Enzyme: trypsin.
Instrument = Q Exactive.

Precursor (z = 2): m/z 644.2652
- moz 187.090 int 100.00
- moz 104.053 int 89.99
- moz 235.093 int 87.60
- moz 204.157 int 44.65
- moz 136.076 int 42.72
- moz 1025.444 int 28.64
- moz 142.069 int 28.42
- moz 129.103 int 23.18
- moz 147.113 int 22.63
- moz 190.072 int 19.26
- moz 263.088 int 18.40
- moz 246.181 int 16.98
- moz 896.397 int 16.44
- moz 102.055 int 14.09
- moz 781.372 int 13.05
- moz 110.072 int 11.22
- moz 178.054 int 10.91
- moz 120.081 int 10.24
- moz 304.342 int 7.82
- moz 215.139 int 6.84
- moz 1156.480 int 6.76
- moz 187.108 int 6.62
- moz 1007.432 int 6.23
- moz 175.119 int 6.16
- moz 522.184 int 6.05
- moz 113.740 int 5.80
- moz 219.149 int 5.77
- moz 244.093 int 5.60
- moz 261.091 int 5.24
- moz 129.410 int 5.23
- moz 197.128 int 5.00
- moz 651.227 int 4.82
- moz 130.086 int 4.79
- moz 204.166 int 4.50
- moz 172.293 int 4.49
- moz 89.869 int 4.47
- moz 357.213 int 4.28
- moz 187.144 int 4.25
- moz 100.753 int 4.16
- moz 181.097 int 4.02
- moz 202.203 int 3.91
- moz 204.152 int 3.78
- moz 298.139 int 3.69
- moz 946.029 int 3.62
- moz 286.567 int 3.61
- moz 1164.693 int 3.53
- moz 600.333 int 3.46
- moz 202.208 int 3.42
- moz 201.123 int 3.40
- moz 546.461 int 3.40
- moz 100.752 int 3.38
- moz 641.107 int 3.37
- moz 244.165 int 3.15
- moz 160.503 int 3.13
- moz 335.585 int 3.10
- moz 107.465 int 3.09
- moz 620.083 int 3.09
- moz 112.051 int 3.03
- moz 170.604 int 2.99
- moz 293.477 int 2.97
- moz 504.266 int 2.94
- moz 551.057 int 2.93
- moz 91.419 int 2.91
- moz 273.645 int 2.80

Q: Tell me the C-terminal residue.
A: K, that is, lysine.

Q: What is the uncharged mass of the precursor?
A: Using (m/z − 1.00728) × 2, the mass is 1286.516 Da.

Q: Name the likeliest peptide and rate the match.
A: MMEDYNEEVK
Probability correct: 0.99

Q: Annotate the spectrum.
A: 147.113 = y1; 246.181 = y2; 504.266 = y4; 781.372 = y6; 896.397 = y7; 1025.444 = y8; 1156.480 = y9; 263.088 = b2; 129.103 = y1-H2O; 130.086 = y1-NH3; 357.213 = y3-H2O; 1007.432 = y8-H2O; 235.093 = a2; 244.093 = internal-NE; 261.091 = internal-ME; 522.184 = internal-EDYN; 102.055 = E immonium; 104.053 = M immonium; 136.076 = Y immonium

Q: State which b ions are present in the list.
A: b2.

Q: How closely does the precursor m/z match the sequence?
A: The calculated m/z comes out at 644.2652, for an error of 0.0 ppm.

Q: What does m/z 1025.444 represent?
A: At m/z 1025.444 the ion is y8, which denotes the last 8 residues (EDYNEEVK), charge 1+.